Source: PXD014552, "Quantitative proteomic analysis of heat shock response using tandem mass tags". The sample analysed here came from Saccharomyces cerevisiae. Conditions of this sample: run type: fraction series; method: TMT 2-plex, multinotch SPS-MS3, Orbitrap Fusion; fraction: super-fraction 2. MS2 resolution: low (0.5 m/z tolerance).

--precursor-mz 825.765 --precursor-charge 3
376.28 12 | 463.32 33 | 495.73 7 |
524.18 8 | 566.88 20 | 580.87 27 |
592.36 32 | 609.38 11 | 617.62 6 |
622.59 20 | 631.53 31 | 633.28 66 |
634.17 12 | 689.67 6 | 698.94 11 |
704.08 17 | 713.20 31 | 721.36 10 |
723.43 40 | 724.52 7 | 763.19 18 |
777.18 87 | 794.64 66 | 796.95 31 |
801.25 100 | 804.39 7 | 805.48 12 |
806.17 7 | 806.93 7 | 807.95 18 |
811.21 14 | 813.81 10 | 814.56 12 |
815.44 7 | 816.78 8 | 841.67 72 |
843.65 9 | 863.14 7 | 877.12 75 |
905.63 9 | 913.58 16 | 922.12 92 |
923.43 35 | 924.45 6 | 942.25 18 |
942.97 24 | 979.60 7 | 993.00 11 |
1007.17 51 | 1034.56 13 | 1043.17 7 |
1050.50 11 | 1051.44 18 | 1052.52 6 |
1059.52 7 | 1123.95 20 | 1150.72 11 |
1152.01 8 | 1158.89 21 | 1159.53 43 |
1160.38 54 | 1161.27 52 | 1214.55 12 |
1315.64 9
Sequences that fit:
1. (tmt)-C(cam)QDK(tmt)GLTYQEAMESK(tmt) | 0.99
Modified residues: a TMT 6/10/11-plex tag on the N-terminus, carbamidomethylation on C1, a TMT 6/10/11-plex tag on K4 and a TMT 6/10/11-plex tag on K15; Monoisotopic mass: 2474.2754 Da; Source protein: Large ribosomal subunit protein mL60 (MRPL31, P14063); Observed mass: 2474.273 Da; Residues whose order the peaks leave open: C1-Q2, G5-L6
Peak identities:
  376.28 y1
  463.32 y2
  495.73 b4²⁺
  580.87 b6²⁺
  592.36 y3
  622.59 b7-H2O²⁺
  631.53 b7²⁺
  633.28 b3
  634.17 b3 13C
  704.08 b8-H2O²⁺
  713.20 b8²⁺
  723.43 y4
  724.52 y4 13C
  777.18 b9²⁺
  794.64 y5
  841.67 b10²⁺
  877.12 b11²⁺
  922.12 y12²⁺
  923.43 y6
  924.45 y6 13C
  942.97 b12²⁺
  979.60 y13²⁺
  1007.17 b13²⁺
  1034.56 y7-NH3 or y14-H2O²⁺
  1050.50 b14²⁺
  1051.44 y7
  1052.52 y7 13C
  1214.55 y8
  1315.64 y9